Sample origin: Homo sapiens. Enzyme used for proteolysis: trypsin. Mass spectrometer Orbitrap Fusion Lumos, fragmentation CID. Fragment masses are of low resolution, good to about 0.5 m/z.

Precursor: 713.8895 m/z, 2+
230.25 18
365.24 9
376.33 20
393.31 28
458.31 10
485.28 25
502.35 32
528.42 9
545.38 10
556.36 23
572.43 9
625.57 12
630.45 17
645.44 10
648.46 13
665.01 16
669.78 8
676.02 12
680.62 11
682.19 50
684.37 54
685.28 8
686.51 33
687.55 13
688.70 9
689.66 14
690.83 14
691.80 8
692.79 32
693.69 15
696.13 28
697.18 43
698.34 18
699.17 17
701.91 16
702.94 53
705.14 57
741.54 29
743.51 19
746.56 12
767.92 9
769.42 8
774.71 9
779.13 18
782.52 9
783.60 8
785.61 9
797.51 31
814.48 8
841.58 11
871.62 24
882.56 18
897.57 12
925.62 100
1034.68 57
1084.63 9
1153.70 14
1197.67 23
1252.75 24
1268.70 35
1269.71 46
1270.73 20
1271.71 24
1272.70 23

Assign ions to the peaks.
502.35 y4, 630.45 y5 +Q, 743.51 y6 +L, 871.62 y7 +Q, 1034.68 y8 +Y, 393.31 b1 +[+229.1629]-Y, 556.36 b2 +Y, 684.37 b3 +Q, 797.51 b4 +L, 925.62 b5 +Q, 1153.70 b7 +PM, 1252.75 b8 +V, 485.28 y4-NH3, 365.24 a1, 528.42 a2, 897.57 a5, 705.14 p-H2O++, 685.28 b3 isotope

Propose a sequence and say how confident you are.
#1 [+229.1629]-YYQLQPMVR | high, 99%

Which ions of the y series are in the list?
y4, y5, y6, y7 and y8.

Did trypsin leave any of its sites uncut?
No site was missed.